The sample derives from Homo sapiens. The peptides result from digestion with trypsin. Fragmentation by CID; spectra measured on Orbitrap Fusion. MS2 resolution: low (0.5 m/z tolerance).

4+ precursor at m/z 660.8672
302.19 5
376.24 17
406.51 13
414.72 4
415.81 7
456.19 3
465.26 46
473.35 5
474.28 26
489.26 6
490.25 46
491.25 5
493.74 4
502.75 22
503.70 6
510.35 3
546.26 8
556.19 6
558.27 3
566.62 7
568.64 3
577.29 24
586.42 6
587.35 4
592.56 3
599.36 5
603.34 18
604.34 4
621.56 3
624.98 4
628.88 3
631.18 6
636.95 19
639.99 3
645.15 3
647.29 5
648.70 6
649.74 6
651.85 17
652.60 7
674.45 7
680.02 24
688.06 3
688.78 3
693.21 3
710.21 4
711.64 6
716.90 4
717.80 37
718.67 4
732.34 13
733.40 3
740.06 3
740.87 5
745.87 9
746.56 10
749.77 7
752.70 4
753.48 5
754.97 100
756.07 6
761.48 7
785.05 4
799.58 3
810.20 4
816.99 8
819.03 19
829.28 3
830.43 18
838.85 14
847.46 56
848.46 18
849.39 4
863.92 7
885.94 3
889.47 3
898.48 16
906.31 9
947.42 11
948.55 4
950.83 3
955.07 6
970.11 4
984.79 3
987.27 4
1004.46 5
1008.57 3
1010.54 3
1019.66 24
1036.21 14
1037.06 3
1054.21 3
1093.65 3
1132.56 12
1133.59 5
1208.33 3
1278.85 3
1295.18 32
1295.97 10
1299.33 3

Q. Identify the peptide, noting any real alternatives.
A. (+229.16)-ALYPSSVGQPFQGAYLEINK(+229.16) (prob. 99%)

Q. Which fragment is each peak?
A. y1 376.24; y2 490.25; y3 603.34; y4 732.34; y6 1008.57; y11++ 754.97; y12++ 819.03; y13++ 847.46; b3 577.29; b5 761.48; b7 947.42; b7++ 474.28; b8 1004.46; b8++ 502.75; b9 1132.56; b15++ 898.48; b17++ 1019.66; y11-H2O++ 745.87; b6-H2O 830.43; b11-H2O++ 680.02; y13-NH3++ or y13-H2O++ 838.85; y2 isotope 491.25; y3 isotope 604.34; b7 isotope 948.55; b9 isotope 1133.59

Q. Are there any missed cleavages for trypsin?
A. Count: 0.